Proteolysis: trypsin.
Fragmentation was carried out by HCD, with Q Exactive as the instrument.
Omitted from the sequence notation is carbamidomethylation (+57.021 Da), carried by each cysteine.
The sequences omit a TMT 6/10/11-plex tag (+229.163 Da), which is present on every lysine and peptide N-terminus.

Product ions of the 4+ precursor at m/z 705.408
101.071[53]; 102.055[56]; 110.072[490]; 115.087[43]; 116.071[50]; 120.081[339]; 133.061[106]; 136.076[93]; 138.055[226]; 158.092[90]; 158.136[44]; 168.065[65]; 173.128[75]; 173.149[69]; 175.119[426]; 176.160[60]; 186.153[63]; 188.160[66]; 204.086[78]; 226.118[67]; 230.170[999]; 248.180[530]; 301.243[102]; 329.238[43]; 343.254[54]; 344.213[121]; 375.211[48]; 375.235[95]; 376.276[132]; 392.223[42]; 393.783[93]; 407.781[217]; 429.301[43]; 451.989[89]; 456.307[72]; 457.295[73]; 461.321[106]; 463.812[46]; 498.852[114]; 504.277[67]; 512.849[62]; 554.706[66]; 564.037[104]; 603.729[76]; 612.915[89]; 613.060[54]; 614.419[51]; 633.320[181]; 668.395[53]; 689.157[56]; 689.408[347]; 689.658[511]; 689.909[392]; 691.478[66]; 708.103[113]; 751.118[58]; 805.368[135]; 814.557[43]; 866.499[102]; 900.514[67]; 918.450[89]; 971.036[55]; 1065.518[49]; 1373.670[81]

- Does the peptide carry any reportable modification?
  Yes, this peptide has oxidation on M8.

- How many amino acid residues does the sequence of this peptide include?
  18 residues long.

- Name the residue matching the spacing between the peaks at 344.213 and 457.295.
  The separation is 113.082, consistent with leucine or isoleucine (L/I) at residue mass 113.084.

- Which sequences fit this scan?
  NLKPIKPM[Oxidation]QFLGDEETVR
Probability: 0.99

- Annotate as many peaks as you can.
  101.07 imm. Q, 102.06 imm. E, 120.08 imm. F, 158.09 y1-17, 175.12 y1, 230.17 tag ion, 344.21 b1, 375.24 y3, 407.78 b3^2, 429.30 a2, 456.31 b4^2, 457.30 b2, 461.32 b6^3, 504.28 y4, 512.85 b5^2, 633.32 y5, 689.41 precursor-64^4, 689.66 precursor-64^4 13C, 689.91 precursor-64^4 13C2, 691.48 b6^2, 805.37 y7, 814.56 b3, 918.45 y8, 1065.52 y9, 1373.67 y12-64